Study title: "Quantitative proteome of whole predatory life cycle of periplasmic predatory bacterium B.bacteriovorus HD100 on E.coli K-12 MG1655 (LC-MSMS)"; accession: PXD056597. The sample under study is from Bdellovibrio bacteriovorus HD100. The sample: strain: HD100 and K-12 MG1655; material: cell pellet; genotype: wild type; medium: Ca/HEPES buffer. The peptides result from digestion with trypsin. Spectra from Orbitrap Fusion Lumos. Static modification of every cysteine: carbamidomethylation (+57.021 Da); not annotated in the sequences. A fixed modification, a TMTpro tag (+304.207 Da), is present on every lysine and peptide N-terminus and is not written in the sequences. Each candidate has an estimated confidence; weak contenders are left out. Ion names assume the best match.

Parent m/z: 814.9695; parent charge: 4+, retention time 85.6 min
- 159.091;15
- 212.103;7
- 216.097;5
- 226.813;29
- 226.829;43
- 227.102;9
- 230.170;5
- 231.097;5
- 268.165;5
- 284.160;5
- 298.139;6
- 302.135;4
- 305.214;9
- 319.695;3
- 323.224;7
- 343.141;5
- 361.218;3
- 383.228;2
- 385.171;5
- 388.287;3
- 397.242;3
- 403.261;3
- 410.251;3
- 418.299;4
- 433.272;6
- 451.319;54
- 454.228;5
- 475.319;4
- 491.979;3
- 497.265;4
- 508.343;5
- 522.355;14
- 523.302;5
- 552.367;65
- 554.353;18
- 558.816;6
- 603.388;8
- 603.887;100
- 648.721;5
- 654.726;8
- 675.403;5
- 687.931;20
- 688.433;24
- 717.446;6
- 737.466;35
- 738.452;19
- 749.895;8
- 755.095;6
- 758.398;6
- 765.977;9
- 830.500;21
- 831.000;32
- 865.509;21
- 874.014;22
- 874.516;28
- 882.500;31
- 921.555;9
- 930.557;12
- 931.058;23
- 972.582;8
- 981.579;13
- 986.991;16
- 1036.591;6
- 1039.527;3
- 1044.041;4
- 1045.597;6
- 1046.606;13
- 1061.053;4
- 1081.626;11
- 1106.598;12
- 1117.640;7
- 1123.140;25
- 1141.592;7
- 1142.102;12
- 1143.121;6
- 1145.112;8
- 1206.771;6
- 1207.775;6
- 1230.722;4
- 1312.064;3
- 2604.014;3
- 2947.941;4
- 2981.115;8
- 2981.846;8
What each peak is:
b5^2: 603.887
y2: 552.367
y1: 451.319
b8^2: 737.466
b10^2 M+1: 831.000
y5: 882.500
b11^2 M+1: 874.516
b16-NH3^2: 1123.140
b7^2 M+1: 688.433
b12^2 M+1: 931.058
b11^2: 874.014
b10^2: 830.500
b11-NH3^2: 865.509
b7^2: 687.931
y3: 738.452
b4^2: 554.353
imm W: 159.091
b12^2: 930.557
tag ion: 305.214
b9^2: 765.977
b12-H2O^2: 921.555
b5 M+1: 1207.775
b14-H2O^2: 1036.591
b14^2: 1045.597
b5: 1206.771
b1: 433.272
int TE: 231.097
int PAVGE: 454.228
b3: 675.403
int VPA: 268.165
int TEA: 302.135
ID: QEIKVPAVGESITEATIGSWTK
Chance of being right: 0.99
Chemical formula: C128[13C]21H245N29[15N]6O44; Mass error: -1.5 ppm; Precursor neutral mass: 3255.849 Da